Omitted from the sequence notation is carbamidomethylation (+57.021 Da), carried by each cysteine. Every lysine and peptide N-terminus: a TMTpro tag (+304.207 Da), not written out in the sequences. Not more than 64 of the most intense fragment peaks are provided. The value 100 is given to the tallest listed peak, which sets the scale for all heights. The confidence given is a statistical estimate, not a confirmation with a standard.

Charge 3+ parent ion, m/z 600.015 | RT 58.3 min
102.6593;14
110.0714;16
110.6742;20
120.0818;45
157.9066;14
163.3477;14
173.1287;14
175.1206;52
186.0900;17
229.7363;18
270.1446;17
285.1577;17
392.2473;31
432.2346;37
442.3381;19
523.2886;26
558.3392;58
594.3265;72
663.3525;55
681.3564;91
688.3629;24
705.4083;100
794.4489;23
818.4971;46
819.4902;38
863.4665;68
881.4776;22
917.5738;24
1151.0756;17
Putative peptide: SMASLSVLFGQVVR
Match confidence: 0.99
Modifications: only the fixed ones
Elemental formula: C74[13C]7H137N19[15N]2O22S
Matched intensity: 74%
Cleavages seen: 10 of 13
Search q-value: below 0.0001
Protein: Mitochondrial potassium channel ATP-binding subunit (Abcb8, Q9CXJ4)
Location: 406-419
Precursor neutral mass: 1797.023 Da
Fragment matches: {"Imm-F": 120.0818, "y_1": 175.1206, "int(GQ)": 186.0900, "int(GQV)": 285.1577, "b_1": 392.2473, "b_2": 523.2886, "y_5": 558.3392, "b_3": 594.3265, "b_4-H2O": 663.3525, "b_4": 681.3564, "y_6": 705.4083, "b_5": 794.4489, "y_7": 818.4971, "b_6-H2O": 863.4665, "b_6": 881.4776, "y_8": 917.5738}

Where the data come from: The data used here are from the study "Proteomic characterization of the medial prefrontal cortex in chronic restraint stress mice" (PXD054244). The analysed material came from Mus musculus. Conditions of this sample: material: medial prefrontal cortex. The digesting enzyme was trypsin. Mass spectrometer: Orbitrap Fusion Lumos.